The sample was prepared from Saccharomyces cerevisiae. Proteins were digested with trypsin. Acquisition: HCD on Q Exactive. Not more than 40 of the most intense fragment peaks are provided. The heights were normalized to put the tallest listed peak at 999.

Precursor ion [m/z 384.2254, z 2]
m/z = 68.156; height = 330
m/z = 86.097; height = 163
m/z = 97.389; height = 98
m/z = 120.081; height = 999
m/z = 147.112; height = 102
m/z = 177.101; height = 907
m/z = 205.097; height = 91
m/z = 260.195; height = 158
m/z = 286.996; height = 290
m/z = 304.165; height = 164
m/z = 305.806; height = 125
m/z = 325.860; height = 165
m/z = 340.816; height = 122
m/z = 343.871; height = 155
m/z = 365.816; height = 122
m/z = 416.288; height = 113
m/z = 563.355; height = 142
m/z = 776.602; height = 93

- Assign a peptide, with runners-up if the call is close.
  GFFGVLK
How sure: 0.95

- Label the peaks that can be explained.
  immonium L/I 86.097
immonium F 120.081
y1 147.112
a2 177.101
b2 205.097
y2 260.195
FGV internal 304.165
y4 416.288
y5 563.355

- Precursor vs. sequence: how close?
  Error -2.0 ppm vs. calculated m/z 384.2262.

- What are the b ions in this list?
  b2.